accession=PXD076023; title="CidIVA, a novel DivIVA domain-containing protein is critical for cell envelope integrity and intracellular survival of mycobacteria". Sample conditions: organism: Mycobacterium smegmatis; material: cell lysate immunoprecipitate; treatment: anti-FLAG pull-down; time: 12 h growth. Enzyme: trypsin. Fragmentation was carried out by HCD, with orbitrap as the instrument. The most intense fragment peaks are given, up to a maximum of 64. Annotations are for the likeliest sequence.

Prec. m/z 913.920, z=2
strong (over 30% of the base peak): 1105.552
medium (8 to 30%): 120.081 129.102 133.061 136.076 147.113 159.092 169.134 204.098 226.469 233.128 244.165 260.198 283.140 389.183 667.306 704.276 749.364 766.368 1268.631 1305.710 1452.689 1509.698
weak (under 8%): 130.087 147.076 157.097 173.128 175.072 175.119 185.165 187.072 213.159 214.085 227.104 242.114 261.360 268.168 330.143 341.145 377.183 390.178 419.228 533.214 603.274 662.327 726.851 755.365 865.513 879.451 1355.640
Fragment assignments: 1105.552 y9, 136.076 imm. Y, 1452.689 y12, 1268.631 y10, 766.368 y6, 1509.698 y13, 704.276 b7-H2O, 667.306 y5, 120.081 imm. F, 175.119 y1, 726.851 y12 2+, 187.072 b2, 879.451 y7, 185.165 int. LV-CO, 1355.640 y11, 227.104 int. PE, 242.114 int. GPS, 755.365 y13 2+, 213.159 int. LV
Suggested sequence: DAMGPSYPELVTDFER
Posterior probability: 0.99
Modified residues: none; Chemical formula: C80H119N19O28S; Backbone bonds with an ion: 10 of 15